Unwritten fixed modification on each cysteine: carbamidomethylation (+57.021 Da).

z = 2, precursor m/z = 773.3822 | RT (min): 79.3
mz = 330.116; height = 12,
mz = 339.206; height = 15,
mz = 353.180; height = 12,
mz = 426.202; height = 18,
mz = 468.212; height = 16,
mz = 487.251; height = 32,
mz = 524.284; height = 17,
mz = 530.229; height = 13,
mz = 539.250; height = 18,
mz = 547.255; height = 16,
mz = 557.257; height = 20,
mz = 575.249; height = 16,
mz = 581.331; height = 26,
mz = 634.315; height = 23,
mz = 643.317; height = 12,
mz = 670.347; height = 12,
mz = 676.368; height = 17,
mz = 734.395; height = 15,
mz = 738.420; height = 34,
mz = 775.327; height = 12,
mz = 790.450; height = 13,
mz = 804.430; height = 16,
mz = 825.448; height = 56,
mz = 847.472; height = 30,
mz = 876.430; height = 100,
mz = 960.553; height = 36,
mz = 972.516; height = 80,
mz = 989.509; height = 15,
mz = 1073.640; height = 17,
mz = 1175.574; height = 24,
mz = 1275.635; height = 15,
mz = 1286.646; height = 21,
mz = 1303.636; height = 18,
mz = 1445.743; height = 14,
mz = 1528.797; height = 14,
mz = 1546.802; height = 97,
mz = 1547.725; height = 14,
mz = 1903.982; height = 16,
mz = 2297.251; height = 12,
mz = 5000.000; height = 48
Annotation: 876.430 -> y7, 989.509 -> y8, 1175.574 -> y10, 1303.636 -> y11, 557.257 -> b5, 670.347 -> b6, 643.317 -> y11-H2O^2, 353.180 -> b3-H2O, 468.212 -> b4-H2O, 539.250 -> b5-H2O
Plausible peptides:
1) EIQDALPDISWMK (uncertain, 45%)
2) EIQDALPDLSWMK (uncertain, 45%)
These differ only by I and L, which have the same mass.

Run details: The origin of the sample is Adineta vaga. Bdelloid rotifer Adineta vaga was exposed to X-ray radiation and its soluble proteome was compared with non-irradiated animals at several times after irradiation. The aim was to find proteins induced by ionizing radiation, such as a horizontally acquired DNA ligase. The peptides result from digestion with trypsin. Data acquired on timsTOF Pro.